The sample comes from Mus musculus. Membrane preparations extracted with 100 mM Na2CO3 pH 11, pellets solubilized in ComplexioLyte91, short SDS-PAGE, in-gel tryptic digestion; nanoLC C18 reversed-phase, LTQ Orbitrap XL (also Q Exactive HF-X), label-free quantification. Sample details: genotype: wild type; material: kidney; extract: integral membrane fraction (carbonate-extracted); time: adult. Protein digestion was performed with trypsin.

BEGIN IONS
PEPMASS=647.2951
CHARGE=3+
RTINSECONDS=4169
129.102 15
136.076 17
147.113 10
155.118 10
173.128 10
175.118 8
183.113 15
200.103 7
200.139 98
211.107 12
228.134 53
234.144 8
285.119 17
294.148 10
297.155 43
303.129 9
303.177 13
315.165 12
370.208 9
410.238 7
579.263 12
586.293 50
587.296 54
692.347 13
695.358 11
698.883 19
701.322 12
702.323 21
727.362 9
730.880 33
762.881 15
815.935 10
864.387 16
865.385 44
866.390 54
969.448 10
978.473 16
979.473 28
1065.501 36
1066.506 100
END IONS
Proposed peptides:
* ETIGPQQGC[Carbamidomethyl]GGYLTEDSK (90%)
Formula: C80H126N22O32S
Bond coverage: 5 of 17
Source protein: Cubilin (Cubn, Q9JLB4)
Residues: 3149-3166
Protein's organism: Mus musculus
Neutral mass: 1938.863 Da
Order not shown by the fragments: E1-C9, G10-Y12, T14-D16
Assignments:
immonium Y	136.076
y(1)-H2O	129.102
y(6)	692.347
y(5)	579.263
y(1)	147.113
y(9)	969.448
y(2)	234.144
Likely also present: NLSIYDGPEQR [z=2] - y(1) 175.118, b(2) 228.134, y(2) 303.177, b(3) 315.165, y(5) 586.293, y(6) 701.322, y(7) 864.387